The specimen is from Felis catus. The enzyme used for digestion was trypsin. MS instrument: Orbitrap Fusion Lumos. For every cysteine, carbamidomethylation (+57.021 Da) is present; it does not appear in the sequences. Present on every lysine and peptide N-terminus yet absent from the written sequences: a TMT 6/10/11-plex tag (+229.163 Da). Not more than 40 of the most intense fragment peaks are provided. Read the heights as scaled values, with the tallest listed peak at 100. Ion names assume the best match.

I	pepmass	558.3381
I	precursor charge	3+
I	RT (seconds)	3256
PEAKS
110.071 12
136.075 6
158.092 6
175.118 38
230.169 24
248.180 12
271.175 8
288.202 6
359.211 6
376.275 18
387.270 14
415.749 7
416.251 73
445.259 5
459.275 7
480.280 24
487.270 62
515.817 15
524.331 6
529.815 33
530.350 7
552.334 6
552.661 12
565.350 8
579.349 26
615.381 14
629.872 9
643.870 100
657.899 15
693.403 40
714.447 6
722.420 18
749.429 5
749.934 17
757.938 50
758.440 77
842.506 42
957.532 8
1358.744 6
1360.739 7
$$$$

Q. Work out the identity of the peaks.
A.
  643.870 b7++
  416.251 b3++
  842.506 y7
  693.403 b8++
  175.118 y1
  529.815 b5++
  579.349 b6++
  480.280 b4++
  230.169 cleaved tag
  657.899 y9++
  387.270 y3
  615.381 y5
  552.661 prec-NH3+++
  957.532 y8
  271.175 y2-NH3
  288.202 y2
  359.211 b1
  714.447 y6
  158.092 y1-NH3
  552.334 prec-H2O+++

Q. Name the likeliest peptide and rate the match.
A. EKDQVVEVLR
Probability correct: 99%

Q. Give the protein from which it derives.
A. 2-hydroxyacyl-CoA lyase 2 (ILVBL, A0ABI7ZVR3), residues 653 to 662.

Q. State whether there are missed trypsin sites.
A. 1 in total, after K2.

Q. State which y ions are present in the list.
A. y1, y2, y3, y5, y6, y7, y8 and y9.